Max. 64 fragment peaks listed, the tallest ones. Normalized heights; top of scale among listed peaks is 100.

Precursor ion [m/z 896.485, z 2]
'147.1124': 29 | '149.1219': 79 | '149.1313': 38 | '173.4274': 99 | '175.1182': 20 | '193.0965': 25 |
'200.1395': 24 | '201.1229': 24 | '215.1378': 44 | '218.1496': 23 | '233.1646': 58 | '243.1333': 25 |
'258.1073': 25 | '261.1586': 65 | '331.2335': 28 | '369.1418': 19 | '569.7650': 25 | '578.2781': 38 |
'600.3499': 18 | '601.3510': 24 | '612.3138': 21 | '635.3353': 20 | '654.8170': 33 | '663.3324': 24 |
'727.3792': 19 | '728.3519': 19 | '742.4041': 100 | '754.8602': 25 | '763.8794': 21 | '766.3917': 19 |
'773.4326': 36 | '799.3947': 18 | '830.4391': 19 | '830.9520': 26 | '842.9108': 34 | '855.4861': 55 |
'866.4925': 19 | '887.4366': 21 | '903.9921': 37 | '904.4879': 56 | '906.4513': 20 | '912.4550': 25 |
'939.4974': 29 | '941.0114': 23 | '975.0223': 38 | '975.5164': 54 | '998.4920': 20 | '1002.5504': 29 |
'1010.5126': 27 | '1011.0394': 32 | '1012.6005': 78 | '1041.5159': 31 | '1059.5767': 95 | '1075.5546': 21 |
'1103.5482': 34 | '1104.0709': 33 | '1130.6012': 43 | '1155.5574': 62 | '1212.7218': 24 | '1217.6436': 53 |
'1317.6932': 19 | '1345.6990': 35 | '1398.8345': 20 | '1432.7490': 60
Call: FIVSGASAGFLPEELVR
Estimated confidence: 99%
Calculated mass: 1790.9567 Da
Protein match: Cyn operon transcriptional activator CynR (cynR, C0D8L7)
Species: [Clostridium] asparagiforme
Neutral mass: 1790.955 Da
Peak labels: y1 175.1182; a2 233.1646; b2 261.1586; y6 742.4041; y7 855.4861; y8 1002.5504; y9 1059.5767; y10 1130.6012; y11 1217.6436; y13 1345.6990; y14 1432.7490

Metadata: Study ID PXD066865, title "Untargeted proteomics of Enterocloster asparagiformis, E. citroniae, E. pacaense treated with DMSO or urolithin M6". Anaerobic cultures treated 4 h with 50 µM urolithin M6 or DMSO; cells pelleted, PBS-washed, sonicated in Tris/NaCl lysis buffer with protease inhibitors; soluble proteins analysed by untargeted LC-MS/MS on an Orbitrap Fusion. Experimental condition: material: cell lysate; treatment: vehicle (DMSO); time: 4 h. The digest was prepared with trypsin. Instrument used: Orbitrap Fusion.